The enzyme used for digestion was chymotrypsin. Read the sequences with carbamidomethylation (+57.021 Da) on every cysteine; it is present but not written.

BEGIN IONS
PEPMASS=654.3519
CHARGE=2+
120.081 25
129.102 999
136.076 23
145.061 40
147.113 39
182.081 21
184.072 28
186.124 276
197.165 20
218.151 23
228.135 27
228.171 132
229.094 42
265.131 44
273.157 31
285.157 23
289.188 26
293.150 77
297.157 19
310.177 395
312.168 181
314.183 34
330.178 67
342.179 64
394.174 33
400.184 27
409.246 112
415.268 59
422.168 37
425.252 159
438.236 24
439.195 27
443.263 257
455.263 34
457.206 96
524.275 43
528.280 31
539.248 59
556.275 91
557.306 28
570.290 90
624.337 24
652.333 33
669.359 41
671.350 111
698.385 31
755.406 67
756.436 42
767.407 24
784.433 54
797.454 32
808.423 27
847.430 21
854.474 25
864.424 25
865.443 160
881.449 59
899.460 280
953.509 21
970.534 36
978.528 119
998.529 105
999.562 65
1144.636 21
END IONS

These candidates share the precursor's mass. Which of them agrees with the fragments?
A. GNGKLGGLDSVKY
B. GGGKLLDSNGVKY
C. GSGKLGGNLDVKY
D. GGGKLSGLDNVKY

Candidate C: GSGKLGGNLDVKY. Count the b and y ions that match: 6 for A, 5 for B, 15 for C and 7 for D.

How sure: confident
Matched peaks:
imm(Y): 136.076
b2: 145.061
y1: 182.081
b3-18: 184.072
internal GK: 186.124
internal NL: 228.135
internal VK: 228.171
internal GGN: 229.094
internal SGK: 273.157
internal GNL: 285.157
y2-17: 293.150
y2: 310.177
b4-18: 312.168
b4: 330.178
internal LGGN: 342.179
internal GNLD: 400.184
y3: 409.246
a5: 415.268
b5-18: 425.252
b5: 443.263
y4: 524.275
b7: 557.306
b8: 671.350
a9: 756.436
b9-17: 767.407
b9: 784.433
y7: 808.423
y8-18: 847.430
y8: 865.443
b10-18: 881.449
b10: 899.460
a11: 970.534
y9: 978.528
b11: 998.529